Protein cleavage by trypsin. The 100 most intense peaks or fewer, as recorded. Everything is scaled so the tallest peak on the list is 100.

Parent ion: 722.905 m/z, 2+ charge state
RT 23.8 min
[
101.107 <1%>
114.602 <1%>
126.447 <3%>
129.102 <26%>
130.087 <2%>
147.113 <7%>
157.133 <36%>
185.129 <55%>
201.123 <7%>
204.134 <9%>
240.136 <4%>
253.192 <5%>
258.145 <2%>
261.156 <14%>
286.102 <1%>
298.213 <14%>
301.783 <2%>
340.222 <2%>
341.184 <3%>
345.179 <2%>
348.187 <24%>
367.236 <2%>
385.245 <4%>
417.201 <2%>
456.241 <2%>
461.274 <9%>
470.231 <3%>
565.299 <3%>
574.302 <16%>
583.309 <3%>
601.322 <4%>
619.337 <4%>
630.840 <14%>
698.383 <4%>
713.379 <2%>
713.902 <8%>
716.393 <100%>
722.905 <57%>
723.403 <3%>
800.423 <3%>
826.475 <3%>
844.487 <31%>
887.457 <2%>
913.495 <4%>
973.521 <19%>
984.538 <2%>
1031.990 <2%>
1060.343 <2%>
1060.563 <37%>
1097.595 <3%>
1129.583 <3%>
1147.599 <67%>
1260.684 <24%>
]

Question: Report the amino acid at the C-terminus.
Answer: K (lysine).

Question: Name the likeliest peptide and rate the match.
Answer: {"ALLSSEKPSALSGGK": "confident, 99%"}

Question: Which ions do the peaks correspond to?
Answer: 101.107 is imm K, 129.102 is y1-H2O, 130.087 is y1-NH3, 147.113 is y1, 157.133 is a2, 185.129 is b2, 201.123 is LS internal, 204.134 is y2, 240.136 is EK-H2O internal, 258.145 is EK internal, 261.156 is y3, 298.213 is b3, 345.179 is SEK internal, 348.187 is y4, 367.236 is b4-H2O, 385.245 is b4, 417.201 is LSSE internal, 461.274 is y5, 565.299 is y12-H2O++, 574.302 is y12++, 583.309 is b6-H2O, 601.322 is b6, 619.337 is y7, 630.840 is y13++, 698.383 is y8-H2O, 713.902 is precursor-H2O++, 716.393 is y8, 722.905 is precursor++, 723.403 is precursor++ 13C, 826.475 is b8, 844.487 is y9, 913.495 is b9, 973.521 is y10, 984.538 is b10, 1060.563 is y11, 1129.583 is y12-H2O, 1147.599 is y12, 1260.684 is y13

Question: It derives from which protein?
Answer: PITH domain-containing protein (SMACR_05952, A0A8S8ZSY9), residues 219 to 233.